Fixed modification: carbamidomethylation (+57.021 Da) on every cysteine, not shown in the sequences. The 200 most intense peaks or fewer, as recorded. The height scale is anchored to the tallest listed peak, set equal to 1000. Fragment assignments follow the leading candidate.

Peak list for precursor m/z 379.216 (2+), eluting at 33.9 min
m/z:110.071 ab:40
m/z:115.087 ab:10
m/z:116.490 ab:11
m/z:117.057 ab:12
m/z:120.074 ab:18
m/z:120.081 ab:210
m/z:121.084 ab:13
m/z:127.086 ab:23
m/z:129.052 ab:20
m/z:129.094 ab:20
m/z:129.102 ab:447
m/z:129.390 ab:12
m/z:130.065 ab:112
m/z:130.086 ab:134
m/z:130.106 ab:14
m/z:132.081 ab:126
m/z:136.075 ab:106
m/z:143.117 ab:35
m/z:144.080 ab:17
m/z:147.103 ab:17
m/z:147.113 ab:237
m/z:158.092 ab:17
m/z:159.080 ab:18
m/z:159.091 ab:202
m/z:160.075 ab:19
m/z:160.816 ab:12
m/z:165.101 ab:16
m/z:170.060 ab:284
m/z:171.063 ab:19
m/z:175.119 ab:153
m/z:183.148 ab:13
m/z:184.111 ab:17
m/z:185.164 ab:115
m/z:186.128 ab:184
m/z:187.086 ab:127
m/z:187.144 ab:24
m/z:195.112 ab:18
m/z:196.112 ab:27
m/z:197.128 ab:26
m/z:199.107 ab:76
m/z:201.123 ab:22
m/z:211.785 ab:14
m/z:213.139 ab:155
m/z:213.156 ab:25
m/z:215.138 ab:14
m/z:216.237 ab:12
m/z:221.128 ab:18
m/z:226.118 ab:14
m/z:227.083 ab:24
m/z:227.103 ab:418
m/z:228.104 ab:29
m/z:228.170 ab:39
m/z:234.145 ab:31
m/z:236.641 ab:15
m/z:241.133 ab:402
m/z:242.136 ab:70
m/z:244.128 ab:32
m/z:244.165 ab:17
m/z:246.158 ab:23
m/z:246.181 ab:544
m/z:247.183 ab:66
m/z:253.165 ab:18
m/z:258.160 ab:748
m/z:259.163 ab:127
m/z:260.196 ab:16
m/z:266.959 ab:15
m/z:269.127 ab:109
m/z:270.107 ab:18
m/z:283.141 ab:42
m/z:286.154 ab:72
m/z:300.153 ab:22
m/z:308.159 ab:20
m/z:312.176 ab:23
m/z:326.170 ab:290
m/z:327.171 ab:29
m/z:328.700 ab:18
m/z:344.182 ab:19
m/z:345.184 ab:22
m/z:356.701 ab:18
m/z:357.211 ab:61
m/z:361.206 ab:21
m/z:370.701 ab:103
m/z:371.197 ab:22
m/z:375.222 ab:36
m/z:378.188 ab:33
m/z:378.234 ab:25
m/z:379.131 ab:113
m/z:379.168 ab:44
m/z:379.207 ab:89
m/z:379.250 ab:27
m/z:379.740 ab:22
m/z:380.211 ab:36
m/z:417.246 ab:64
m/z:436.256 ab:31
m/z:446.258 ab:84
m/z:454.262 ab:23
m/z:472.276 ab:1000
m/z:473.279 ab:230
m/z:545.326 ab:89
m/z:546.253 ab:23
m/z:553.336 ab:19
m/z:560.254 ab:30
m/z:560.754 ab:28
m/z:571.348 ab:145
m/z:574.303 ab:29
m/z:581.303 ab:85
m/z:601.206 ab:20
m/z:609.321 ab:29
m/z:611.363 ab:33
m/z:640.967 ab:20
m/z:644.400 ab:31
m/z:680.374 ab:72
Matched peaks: {"472.28": "y4", "258.16": "a2", "246.18": "y2", "129.10": "y1-H2O", "227.10": "internal-PE", "326.17": "internal-VPE", "147.11": "y1", "473.28": "y4 isotope", "159.09": "Imm-W", "571.35": "y5", "130.09": "y1-NH3", "259.16": "a2 isotope", "370.70": "p-NH3^2+", "199.11": "internal-PE-CO", "286.15": "b2", "247.18": "y2 isotope", "357.21": "y3-H2O", "228.17": "y2-H2O", "375.22": "y3", "327.17": "internal-VPE isotope", "228.10": "internal-PE isotope", "197.13": "internal-VP", "454.26": "y4-H2O", "308.16": "internal-VPE-H2O", "553.34": "y5-H2O", "236.64": "y4^2+"}
Suggested sequence: WVPEVK
P(correct): 0.98
Calculated mass: 756.4170 Da; Matched intensity: 55%; Bonds covered: 5 of 5; Neutral mass: 756.417 Da; Order not shown by the fragments: none

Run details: The sample originates from Homo sapiens. Protease: trypsin. The technique used to fragment the peptides was HCD.